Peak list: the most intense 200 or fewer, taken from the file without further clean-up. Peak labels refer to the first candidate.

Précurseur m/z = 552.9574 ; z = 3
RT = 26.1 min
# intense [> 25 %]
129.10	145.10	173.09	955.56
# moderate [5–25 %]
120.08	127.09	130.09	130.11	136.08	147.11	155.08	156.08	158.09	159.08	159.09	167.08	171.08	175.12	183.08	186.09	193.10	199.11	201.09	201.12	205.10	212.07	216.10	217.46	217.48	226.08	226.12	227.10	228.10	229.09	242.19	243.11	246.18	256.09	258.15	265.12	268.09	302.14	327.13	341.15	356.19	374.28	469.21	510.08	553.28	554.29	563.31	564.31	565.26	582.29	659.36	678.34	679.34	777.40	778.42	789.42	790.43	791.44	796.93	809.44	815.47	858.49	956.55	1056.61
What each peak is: y1 +K 147.11, y2 +V 246.18, y3 +K 374.28, y8 955.56, y9 +T 1056.61, b2 +TA 173.09, b3 +E 302.14, y1-H2O 129.10, y1-NH3 130.09, b2-H2O 155.08, b5-H2O 469.21, a2 145.10, int PEN 341.15, int NQI 356.19, int PENQI 582.29, y1-H2O iso1 130.11, y8 iso1 956.55
Possible sequences:
- TAEANNTPENQIKVK | 99%
Chemical formula: C69H117N21O26 | Calculated monoisotopic mass: 1655.8479 Da | Precursor mass error: +1.5 ppm | Share of listed intensity explained: 48% | Bond coverage: 7 of 14 | Measured neutral mass: 1655.850 Da | Residues the ladder does not order: T1-A2, A4-N6, P8-I12

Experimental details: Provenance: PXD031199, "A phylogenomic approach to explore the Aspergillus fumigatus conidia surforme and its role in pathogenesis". Experimental condition: material: conidial surface peptides (trypsin shaving); medium: potato dextrose agar. Proteins were proteolysed with trypsin. Analysis was carried out on Q Exactive HF.